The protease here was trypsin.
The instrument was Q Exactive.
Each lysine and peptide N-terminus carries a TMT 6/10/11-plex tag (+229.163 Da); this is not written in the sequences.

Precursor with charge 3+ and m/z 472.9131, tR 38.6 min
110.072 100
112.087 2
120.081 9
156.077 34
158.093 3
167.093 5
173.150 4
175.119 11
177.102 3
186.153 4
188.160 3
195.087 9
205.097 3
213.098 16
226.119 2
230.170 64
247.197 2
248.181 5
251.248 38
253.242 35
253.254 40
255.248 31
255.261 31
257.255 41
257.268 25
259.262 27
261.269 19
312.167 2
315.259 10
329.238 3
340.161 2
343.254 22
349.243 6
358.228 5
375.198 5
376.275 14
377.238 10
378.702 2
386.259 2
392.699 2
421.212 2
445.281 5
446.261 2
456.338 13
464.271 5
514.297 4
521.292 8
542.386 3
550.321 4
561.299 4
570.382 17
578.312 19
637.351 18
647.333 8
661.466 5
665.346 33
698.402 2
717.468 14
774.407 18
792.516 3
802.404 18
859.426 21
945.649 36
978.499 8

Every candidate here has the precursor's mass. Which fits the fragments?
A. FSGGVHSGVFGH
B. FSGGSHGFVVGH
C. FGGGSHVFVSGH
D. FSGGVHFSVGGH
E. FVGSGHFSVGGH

Pick B, FSGGSHGFVVGH. b and y ion matches: 6 for A, 10 for B, 3 for C, 6 for D and 3 for E.

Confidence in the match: 99%
Peak labels:
ion	m/z
H immonium	110.07
F immonium	120.08
y1	156.08
y2-H2O	195.09
y2	213.10
tag ion	230.17
y3	312.17
a1	349.24
b1	377.24
b6-H2O^2	392.70
b7-H2O^2	421.21
b2-H2O	446.26
b2	464.27
b3	521.29
a4	550.32
b4	578.31
a5	637.35
b5-H2O	647.33
b5	665.35
a6	774.41
b6	802.40
b7	859.43